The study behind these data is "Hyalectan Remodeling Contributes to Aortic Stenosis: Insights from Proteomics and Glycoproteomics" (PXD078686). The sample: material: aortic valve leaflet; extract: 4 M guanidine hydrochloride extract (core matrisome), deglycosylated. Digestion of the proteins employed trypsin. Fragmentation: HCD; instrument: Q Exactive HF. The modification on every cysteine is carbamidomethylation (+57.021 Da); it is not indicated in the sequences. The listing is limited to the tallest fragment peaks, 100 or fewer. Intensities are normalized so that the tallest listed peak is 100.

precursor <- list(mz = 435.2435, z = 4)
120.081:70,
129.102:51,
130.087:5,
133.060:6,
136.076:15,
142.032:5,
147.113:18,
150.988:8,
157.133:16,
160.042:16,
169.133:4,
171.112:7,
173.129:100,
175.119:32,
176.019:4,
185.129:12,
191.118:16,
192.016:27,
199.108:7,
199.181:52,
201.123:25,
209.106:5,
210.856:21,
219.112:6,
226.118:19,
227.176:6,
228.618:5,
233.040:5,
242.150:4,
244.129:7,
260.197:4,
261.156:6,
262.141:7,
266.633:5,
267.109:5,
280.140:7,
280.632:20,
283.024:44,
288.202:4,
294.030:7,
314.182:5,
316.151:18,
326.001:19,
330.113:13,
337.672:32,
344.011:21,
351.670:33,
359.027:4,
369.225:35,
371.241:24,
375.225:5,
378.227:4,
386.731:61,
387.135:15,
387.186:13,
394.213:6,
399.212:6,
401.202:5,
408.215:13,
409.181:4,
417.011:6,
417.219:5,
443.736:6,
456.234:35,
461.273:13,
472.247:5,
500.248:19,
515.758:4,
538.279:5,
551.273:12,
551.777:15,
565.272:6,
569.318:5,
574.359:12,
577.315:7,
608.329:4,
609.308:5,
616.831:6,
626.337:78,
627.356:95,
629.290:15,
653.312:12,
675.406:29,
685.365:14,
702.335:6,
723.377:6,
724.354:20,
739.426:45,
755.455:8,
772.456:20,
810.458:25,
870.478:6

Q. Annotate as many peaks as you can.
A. 175.12 [y1+ +R], 399.21 [y3+ +HS], 456.23 [y4+ +G], 228.62 [y4++], 569.32 [y5+ +L], 626.34 [y6+ +G], 739.43 [y7+ +L], 810.46 [y8+ +A], 616.83 [y12++], 685.37 [y13++ +H], 227.18 [b2+ +II], 608.33 [y6-H2O+], 609.31 [y6-NH3+], 199.18 [a2+], 242.15 [internal ALG], 280.14 [internal AAH]

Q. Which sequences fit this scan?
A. IIAAHEVGHALGLGHSR (99%)

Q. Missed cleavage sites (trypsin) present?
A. Missed cleavages: none.

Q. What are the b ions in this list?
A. b2.

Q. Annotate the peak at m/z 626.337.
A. The m/z 626.337 peak is y6+, meaning the last 6 residues (GLGHSR), charge 1+.

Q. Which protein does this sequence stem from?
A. Matrix metalloproteinase-19 (MMP19, Q99542), residues 208 to 224.